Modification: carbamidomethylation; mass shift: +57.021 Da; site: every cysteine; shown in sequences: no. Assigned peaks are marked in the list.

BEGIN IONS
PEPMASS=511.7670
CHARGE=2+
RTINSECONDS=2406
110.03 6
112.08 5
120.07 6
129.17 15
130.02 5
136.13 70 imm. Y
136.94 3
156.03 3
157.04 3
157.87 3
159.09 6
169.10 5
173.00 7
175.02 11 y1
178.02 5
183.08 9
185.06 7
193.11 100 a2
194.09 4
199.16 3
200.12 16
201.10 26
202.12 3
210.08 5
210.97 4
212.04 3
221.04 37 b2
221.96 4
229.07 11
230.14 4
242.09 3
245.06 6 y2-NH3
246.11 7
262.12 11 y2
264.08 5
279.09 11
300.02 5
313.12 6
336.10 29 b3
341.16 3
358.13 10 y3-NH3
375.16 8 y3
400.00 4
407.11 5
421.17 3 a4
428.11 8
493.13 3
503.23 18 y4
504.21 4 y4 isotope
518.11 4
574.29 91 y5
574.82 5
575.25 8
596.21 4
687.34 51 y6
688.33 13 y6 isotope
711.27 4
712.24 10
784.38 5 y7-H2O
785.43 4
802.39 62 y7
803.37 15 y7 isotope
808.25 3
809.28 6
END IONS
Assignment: GYDIAQISR (0.99)
Mods: none
Elemental formula: C44H71N13O15
Monoisotopic mass: 1021.5193 Da
Error: +0.2 ppm
Precursor neutral mass: 1021.519 Da
Order taken from the database: G1-Y2

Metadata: Protease used: trypsin. Spectra were acquired by HCD fragmentation. Fragment m/z values are accurate only to about 0.5.